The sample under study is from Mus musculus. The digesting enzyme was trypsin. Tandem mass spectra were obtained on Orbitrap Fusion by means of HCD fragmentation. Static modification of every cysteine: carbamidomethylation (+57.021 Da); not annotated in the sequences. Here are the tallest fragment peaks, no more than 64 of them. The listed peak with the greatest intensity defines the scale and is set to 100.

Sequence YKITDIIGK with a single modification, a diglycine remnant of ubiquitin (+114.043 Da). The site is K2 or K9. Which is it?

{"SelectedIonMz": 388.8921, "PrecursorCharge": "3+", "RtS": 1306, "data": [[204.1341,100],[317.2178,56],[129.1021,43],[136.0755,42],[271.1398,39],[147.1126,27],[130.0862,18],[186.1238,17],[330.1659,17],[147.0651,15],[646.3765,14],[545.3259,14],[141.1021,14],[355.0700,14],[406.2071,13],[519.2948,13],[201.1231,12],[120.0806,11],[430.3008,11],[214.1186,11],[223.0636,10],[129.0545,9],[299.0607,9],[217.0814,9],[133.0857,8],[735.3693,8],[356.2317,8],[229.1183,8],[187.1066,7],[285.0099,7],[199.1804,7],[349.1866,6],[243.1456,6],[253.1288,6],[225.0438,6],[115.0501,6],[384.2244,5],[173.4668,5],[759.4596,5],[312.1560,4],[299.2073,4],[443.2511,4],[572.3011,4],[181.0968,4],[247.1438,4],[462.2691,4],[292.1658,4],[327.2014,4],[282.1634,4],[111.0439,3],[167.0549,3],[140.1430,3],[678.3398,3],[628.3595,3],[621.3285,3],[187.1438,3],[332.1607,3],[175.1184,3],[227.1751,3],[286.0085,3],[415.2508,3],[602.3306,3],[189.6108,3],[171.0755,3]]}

ion(s): y1 at 147.1126, y2 at 204.1341 and y3 at 317.2178 | fits: K2 | does not fit: K9. YK[+114.0429]ITDIIGK, with K2 as the site.

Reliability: confident, 99%
Matched peaks: 147.1126 y1; 204.1341 y2; 317.2178 y3; 430.3008 y4; 545.3259 y5; 646.3765 y6; 759.4596 y7; 406.2071 b2; 519.2948 b3; 735.3693 b5; 129.1021 y1-18; 130.0862 y1-17; 186.1238 y2-18; 187.1066 y2-17; 299.2073 y3-18; 628.3595 y6-18; 602.3306 b4-18; 199.1804 internal II-28; 201.1231 internal DI-28; 217.0814 internal TD; 227.1751 internal II; 229.1183 internal DI; 312.1560 internal ITD-18; 330.1659 internal ITD; 356.2317 internal K[+114.0429]I; 443.2511 internal ITDI; 572.3011 internal K[+114.0429]ITD; 136.0755 imm Y